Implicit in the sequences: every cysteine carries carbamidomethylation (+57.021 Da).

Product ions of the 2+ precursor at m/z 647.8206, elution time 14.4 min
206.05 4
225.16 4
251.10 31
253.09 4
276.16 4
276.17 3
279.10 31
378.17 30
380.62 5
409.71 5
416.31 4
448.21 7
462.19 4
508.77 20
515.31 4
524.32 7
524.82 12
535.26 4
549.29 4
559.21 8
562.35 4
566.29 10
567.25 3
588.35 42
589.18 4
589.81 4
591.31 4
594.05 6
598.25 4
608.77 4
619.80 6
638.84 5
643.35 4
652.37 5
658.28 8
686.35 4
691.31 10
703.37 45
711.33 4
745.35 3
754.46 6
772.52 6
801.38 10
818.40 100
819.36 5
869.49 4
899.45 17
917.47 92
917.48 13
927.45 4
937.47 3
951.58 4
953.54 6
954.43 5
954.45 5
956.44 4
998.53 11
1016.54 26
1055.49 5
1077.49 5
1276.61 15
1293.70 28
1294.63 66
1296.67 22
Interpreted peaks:
588.35  y5
703.37  y6 +D
818.40  y7 +D
409.71  y7++
917.47  y8 +V
1016.54  y9 +V
508.77  y9++
279.10  b2 +DY
378.17  b3 +V
686.35  y6-NH3
801.38  y7-NH3
899.45  y8-H2O
998.53  y9-H2O
251.10  a2
1294.63  p
Peptide candidates:
#1 DYVVDDGDRLK 0.99
Molecular formula: C55H87N15O21 | Theoretical neutral mass: 1293.6201 Da | Bonds covered: 5 of 10 | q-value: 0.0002 | Order taken from the database: D1-Y2, G7-K11

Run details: Proteolysis: trypsin. Data were collected on timsTOF Pro.